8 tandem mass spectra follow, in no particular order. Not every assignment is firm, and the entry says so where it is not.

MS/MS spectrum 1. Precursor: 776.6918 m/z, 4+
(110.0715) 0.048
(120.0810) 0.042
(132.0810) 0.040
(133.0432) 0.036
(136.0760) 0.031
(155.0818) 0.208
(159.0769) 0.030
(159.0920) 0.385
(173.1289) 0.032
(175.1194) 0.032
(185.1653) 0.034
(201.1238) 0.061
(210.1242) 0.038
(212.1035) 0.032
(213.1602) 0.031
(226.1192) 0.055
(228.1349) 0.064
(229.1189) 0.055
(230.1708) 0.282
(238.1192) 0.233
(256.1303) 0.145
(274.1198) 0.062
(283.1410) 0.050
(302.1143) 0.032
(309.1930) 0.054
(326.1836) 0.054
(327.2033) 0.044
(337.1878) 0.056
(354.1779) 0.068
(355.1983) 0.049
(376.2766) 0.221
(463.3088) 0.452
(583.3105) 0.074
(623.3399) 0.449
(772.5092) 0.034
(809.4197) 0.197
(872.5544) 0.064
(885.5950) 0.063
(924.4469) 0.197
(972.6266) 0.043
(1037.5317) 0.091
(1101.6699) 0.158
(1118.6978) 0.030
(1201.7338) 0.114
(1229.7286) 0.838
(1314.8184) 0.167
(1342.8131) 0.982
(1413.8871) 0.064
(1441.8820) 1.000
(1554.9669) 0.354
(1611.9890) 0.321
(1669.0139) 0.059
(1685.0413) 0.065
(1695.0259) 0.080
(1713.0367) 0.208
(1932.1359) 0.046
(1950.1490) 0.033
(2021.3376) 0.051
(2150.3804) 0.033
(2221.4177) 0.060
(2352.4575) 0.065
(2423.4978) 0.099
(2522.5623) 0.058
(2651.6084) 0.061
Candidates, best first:
  (+229.16)-GQK(+229.16)ISEQIVIGTPGTVLDWC(+57.02)SK(+229.16) (prob. 99%)
Explained peaks: 376.2766: y1 +K(+229.16) | 463.3088: y2 +S | 623.3399: y3 +C(+57.02) | 809.4197: y4 +W | 924.4469: y5 +D | 1037.5317: y6 +L | 772.5092: b3 +(+229.16)-GQK(+229.16) | 885.5950: b4 +I | 972.6266: b5 +S | 1101.6699: b6 +E | 1229.7286: b7 +Q | 1342.8131: b8 +I | 1441.8820: b9 +V | 1554.9669: b10 +I | 1611.9890: b11 +G | 1713.0367: b12 +T | 1695.0259: b12-H2O | 1950.1490: b15-H2O | 1201.7338: a7 | 1314.8184: a8 | 1413.8871: a9 | 1685.0413: a12 | 155.0818: int PG | 159.0769: int GT | 173.1289: int IS-CO | 185.1653: int IV-CO | 201.1238: int IS | 213.1602: int IV | 229.1189: int LD | 238.1192: int GTP-H2O | 256.1303: int GTP | 274.1198: int DW-CO | 302.1143: int DW | 355.1983: int PGTV | 583.3105: int PGTVLD | 133.0432: C(cam) immonium | 159.0920: W immonium | 230.1708: tag ion

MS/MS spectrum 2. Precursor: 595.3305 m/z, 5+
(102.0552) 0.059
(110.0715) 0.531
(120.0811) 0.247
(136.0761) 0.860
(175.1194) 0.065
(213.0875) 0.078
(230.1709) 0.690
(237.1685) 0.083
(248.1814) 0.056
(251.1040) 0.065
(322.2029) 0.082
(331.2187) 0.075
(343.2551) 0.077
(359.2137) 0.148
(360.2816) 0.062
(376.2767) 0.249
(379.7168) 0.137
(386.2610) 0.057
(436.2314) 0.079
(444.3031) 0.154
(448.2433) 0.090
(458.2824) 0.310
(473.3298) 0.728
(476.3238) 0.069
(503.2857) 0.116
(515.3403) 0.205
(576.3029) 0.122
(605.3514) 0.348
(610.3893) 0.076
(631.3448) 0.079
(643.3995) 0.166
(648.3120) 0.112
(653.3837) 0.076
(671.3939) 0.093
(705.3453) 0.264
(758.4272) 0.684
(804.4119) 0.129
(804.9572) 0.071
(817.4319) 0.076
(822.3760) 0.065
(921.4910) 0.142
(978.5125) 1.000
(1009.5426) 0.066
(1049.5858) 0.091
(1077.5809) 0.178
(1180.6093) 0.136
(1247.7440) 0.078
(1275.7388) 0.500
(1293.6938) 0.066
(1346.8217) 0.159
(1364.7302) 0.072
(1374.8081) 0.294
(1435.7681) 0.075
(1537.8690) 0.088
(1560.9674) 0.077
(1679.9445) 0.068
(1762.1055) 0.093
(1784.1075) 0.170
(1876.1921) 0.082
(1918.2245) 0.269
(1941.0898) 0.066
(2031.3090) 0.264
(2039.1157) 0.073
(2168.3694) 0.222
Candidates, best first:
  (+229.16)-EVFPDTK(+229.16)VYAALGNHDFHPK(+229.16) (prob. 99%)
Explained peaks: 376.2767: y1 +K(+229.16) | 473.3298: y2 +P | 237.1685: y2^2 | 610.3893: y3 +H | 1009.5426: y6 +HDF | 1180.6093: y8 +GN | 1293.6938: y9 +L | 1364.7302: y10 +A | 1435.7681: y11 +A | 359.2137: b1 +(+229.16)-E | 458.2824: b2 +V | 605.3514: b3 +F | 817.4319: b5 +PD | 1275.7388: b7 +TK(+229.16) | 1374.8081: b8 +V | 1537.8690: b9 +Y | 804.9572: b10^2 +A | 1679.9445: b11 +A | 331.2187: a1 | 1247.7440: a7 | 213.0875: int PD | 671.3939: int PDTK(+229.16) | 102.0552: E immonium | 110.0715: H immonium | 120.0811: F immonium | 136.0761: Y immonium | 230.1709: tag ion

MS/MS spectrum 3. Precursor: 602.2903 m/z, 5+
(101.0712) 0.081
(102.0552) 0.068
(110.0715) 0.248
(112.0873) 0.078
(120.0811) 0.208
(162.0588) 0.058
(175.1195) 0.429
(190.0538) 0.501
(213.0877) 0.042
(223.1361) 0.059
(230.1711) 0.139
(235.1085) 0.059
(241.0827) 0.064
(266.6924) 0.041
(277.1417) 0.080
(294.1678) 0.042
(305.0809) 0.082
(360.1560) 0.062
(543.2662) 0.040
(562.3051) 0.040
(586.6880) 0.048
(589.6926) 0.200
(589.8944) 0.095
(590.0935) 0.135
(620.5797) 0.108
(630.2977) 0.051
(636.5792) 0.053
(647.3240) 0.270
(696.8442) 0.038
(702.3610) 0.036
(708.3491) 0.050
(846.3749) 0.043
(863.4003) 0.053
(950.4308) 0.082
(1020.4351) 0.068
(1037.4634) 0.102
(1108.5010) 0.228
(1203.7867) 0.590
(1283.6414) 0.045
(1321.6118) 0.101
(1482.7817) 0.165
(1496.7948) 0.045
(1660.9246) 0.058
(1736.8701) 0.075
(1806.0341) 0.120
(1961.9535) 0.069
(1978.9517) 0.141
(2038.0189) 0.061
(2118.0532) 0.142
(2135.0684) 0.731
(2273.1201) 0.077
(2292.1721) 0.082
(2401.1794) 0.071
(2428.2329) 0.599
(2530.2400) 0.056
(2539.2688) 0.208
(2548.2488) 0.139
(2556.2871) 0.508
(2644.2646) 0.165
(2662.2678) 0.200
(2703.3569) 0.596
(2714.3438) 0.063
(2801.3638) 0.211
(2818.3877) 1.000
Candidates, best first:
  (+42.01)-M(+15.99)DFQHRPGGK(+229.16)TGSGGVASSSESNRDR (prob. 99%)
Explained peaks: 175.1195: y1 +R | 647.3240: y5 | 863.4003: y7 +SE | 950.4308: y8 +S | 1037.4634: y9 +S | 1108.5010: y10 +A | 1321.6118: y13 +GGV | 2038.0189: y19 | 2135.0684: y20 +P | 2428.2329: y22 +HR | 2556.2871: y23 +Q | 2703.3569: y24 +F | 2818.3877: y25 +D | 190.0538: b1 +(+42.01)-M(+15.99) | 305.0809: b2 +D | 543.2662: y4-NH3 | 630.2977: y5-NH3 | 846.3749: y7-NH3 | 1020.4351: y9-NH3 | 2118.0532: y20-NH3 | 2539.2688: y23-NH3 | 2801.3638: y25-NH3 | 241.0827: b2-CH4SO | 1736.8701: b15-CH4SO | 162.0588: a1 | 294.1678: int HR | 101.0712: Q immonium | 102.0552: E immonium | 110.0715: H immonium | 112.0873: R-NH3 immonium | 120.0811: F immonium | 230.1711: tag ion

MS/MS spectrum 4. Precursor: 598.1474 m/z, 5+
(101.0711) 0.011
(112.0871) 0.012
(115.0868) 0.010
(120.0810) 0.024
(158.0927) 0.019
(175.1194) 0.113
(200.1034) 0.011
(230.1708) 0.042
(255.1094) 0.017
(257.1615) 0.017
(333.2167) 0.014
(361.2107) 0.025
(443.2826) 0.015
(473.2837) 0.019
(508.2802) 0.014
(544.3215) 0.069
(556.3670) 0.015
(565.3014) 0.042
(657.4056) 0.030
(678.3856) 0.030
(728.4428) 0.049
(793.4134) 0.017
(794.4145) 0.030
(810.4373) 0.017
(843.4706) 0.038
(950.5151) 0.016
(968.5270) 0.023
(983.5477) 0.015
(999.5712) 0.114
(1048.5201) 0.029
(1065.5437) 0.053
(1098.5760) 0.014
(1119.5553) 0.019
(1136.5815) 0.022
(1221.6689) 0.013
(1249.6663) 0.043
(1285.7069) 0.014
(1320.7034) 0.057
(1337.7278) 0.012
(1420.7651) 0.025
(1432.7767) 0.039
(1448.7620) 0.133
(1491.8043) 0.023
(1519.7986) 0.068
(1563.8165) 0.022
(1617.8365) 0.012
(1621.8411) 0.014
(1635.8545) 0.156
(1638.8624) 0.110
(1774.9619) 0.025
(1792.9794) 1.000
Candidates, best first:
  (+229.16)-NVIFQPVAELK(+229.16)K(+229.16)QTDFEHR (prob. 60%)
Explained peaks: 175.1194: y1 +R | 443.2826: b2 +(+229.16)-NV | 556.3670: b3 +I | 728.4428: b13^3 | 158.0927: y1-NH3 | 101.0711: Q immonium | 112.0871: R-NH3 immonium | 120.0810: F immonium | 230.1708: tag ion

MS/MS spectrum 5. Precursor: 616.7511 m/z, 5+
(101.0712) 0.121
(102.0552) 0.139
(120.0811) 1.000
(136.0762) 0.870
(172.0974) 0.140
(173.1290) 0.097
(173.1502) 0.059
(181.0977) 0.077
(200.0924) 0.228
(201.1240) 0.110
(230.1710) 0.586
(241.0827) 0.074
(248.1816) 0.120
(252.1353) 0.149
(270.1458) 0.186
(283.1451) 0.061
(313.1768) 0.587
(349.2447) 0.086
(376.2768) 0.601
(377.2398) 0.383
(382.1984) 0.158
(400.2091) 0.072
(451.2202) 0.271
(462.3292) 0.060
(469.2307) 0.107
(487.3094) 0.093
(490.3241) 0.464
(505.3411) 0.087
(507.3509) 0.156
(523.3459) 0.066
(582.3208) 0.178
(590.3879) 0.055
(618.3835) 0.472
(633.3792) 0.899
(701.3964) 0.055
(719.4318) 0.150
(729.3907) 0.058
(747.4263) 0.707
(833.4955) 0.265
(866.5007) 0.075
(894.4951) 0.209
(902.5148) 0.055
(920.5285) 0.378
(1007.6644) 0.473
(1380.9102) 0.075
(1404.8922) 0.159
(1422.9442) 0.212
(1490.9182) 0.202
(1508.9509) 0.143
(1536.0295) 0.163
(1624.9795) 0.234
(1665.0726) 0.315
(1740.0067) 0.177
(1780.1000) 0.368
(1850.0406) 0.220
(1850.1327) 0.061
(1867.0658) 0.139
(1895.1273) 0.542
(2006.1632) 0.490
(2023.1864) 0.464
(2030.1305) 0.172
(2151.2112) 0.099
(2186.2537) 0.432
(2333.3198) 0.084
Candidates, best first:
  (+229.16)-FLQEFYQDDELGK(+229.16)K(+229.16)QFK(+229.16) (prob. 99%)
Explained peaks: 376.2768: y1 +K(+229.16) | 523.3459: y2 +F | 1422.9442: y6 | 1536.0295: y7 +L | 1665.0726: y8 +E | 1780.1000: y9 +D | 1895.1273: y10 +D | 2023.1864: y11 +Q | 2186.2537: y12 +Y | 2333.3198: y13 +F | 377.2398: b1 +(+229.16)-F | 490.3241: b2 +L | 618.3835: b3 +Q | 747.4263: b4 +E | 894.4951: b5 +F | 2006.1632: y11-NH3 | 349.2447: a1 | 462.3292: a2 | 590.3879: a3 | 719.4318: a4 | 866.5007: a5 | 101.0712: Q immonium | 102.0552: E immonium | 120.0811: F immonium | 136.0762: Y immonium | 230.1710: tag ion

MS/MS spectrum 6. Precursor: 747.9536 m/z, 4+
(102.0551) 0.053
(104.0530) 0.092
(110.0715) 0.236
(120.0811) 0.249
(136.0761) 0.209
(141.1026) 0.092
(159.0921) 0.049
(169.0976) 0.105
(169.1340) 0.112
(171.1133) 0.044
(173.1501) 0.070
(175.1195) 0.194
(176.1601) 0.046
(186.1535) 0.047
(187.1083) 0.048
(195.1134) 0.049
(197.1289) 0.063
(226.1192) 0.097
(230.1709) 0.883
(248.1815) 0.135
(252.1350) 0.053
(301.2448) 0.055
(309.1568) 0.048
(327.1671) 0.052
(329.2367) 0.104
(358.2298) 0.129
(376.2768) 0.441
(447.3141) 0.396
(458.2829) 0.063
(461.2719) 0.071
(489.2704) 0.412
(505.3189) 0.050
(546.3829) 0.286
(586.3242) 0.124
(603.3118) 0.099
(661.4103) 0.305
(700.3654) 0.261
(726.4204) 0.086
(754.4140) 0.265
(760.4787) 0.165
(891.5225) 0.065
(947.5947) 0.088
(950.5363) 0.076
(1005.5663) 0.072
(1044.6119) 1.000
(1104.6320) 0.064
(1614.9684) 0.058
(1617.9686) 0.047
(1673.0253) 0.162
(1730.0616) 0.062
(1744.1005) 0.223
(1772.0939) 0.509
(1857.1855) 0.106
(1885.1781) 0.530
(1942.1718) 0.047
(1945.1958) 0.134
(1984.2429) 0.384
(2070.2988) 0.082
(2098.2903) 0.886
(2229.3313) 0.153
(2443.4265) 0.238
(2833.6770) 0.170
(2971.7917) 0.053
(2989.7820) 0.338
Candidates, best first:
  (+229.16)-VEGK(+229.16)GNGIK(+229.16)TVIVNMVDVAK(+229.16) at M+1 (prob. 90%)
Explained peaks: 376.2768: y1 +K(+229.16) | 447.3141: y2 +A | 546.3829: y3 +V | 661.4103: y4 +D | 760.4787: y5 +V | 891.5225: y6 +M | 1005.5663: y7 +N | 1104.6320: y8 +V | 1945.1958: y14 | 329.2367: b1 +(+229.16)-V | 458.2829: b2 +E | 301.2448: a1 | 102.0551: E immonium | 104.0530: M immonium | 230.1709: tag ion

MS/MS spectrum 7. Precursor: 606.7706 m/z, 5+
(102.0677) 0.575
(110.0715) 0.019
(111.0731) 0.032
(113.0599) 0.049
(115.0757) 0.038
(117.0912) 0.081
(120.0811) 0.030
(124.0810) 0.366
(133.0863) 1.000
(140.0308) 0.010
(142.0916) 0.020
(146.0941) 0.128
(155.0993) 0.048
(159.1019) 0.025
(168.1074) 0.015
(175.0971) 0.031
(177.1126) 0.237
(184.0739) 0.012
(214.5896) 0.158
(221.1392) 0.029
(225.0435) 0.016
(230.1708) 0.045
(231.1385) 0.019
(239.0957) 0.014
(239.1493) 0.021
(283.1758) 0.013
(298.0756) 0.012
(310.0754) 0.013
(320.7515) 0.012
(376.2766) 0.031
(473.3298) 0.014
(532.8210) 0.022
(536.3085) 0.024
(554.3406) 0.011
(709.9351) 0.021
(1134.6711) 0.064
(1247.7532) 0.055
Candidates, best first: unidentified

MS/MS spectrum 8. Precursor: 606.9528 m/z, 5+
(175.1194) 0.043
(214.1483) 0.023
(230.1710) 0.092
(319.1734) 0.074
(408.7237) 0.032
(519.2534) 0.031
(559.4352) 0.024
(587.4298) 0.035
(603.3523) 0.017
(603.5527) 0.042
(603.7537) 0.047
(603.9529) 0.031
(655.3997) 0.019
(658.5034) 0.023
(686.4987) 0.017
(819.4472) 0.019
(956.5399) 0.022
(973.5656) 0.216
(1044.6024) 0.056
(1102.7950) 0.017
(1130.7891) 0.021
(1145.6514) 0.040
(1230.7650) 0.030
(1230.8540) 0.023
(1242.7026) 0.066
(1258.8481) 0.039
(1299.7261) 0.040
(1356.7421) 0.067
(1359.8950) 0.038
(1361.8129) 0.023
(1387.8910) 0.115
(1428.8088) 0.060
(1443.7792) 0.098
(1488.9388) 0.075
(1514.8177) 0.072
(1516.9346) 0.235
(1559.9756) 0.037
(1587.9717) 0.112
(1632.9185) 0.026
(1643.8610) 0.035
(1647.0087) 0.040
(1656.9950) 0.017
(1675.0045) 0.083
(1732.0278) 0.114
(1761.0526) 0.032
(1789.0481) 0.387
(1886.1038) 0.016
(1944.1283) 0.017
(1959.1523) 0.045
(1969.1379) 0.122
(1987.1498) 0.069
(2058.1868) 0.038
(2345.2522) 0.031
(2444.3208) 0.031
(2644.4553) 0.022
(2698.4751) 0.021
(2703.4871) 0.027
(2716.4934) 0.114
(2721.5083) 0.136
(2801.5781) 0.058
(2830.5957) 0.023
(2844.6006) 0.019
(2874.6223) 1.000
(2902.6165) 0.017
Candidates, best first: no peptide assigned

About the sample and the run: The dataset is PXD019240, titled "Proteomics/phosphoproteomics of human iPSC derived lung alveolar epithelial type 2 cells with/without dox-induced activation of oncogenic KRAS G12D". Sample from Homo sapiens. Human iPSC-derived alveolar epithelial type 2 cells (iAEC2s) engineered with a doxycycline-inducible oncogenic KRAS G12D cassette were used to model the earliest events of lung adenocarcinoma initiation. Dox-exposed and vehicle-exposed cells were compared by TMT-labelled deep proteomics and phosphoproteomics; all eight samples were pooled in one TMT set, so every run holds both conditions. Proteins were digested with trypsin. The experiment used Q Exactive HF-X as its mass spectrometer. Fragments with a clear isotope pattern were recalculated as singly charged ions.